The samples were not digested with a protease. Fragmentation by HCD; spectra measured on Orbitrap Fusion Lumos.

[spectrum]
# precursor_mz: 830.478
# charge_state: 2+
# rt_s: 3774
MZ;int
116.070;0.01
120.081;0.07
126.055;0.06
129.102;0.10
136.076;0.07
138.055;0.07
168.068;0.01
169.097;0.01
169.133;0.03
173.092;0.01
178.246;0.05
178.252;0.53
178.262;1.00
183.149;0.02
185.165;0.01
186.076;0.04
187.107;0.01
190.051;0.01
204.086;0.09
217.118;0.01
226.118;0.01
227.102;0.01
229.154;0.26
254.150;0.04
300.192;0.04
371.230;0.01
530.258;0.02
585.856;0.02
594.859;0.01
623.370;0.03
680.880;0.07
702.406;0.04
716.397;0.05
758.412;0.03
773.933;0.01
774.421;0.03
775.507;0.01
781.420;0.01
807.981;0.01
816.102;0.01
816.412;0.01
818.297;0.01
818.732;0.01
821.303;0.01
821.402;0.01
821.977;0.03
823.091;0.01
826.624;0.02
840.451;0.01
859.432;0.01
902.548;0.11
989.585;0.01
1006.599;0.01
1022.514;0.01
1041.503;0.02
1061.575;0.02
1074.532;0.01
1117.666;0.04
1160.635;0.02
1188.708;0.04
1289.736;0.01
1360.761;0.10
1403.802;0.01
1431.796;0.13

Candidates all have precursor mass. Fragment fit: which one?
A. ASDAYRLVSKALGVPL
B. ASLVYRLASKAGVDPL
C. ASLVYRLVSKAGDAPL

The answer is ASLVYRLVSKAGDAPL, option C. Count of matched b and y ions: 3 for A, 5 for B and 15 for C.

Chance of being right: 0.99
Identified fragments: 136.076 [Y immonium]; 229.154 [y2]; 254.150 [b3-H2O]; 300.192 [y3]; 371.230 [b4]; 585.856 [b11-H2O²⁺]; 594.859 [b11²⁺]; 623.370 [b12²⁺]; 680.880 [b13²⁺]; 716.397 [b14²⁺]; 758.412 [y8]; 840.451 [y9-NH3]; 902.548 [b8]; 989.585 [b9]; 1117.666 [b10]; 1188.708 [b11]; 1289.736 [y12]; 1360.761 [b13]; 1403.802 [a14]; 1431.796 [b14]